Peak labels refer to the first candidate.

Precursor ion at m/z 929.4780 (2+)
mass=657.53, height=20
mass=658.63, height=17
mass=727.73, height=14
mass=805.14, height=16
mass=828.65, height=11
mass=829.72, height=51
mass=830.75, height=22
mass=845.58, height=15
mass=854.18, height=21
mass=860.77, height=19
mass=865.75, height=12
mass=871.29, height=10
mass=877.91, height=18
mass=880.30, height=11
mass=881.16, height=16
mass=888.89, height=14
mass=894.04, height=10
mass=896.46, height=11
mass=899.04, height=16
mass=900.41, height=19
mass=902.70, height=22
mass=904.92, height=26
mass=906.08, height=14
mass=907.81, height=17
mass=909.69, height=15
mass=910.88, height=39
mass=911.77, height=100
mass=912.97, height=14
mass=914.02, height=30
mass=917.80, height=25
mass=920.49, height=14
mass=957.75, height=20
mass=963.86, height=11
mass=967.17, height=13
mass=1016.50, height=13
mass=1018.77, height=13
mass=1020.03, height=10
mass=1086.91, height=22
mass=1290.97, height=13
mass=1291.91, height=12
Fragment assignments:
y(7)	829.72
y(8) +K	957.75
y(9) +E	1086.91
y(11) +GF	1290.97
y(12)^2+ +Y	727.73
y(7) iso1	830.75
y(11) iso1	1291.91
Call: GIYAYGFEKPSTIQQR (0.90)
Modifications: none
Calculated monoisotopic mass: 1856.9421 Da
Error: -0.4 ppm
Intensity explained: 20%
Bond coverage: 5 of 15
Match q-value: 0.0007
Protein: RNA helicase (SELMODRAFT_116103, D8R691)
Precursor neutral mass: 1856.941 Da

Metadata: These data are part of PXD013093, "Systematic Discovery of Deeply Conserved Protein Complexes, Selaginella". Sampled organism(s): Selaginella moellendorffii. Native extract in Tris/NaCl/NP40 buffer; SEC or triple-column ion exchange (PolyWax, PolyWax, PolyCAT) HPLC fractionation; SP3 or ultrafiltration buffer exchange, reduction/alkylation, trypsin digest, C18 desalting; 75 min data-dependent LC-MS/MS on Orbitrap Fusion/Lumos. The protease used was trypsin. Recorded on Orbitrap Fusion Lumos. Expect fragment mass errors of up to 0.5 m/z.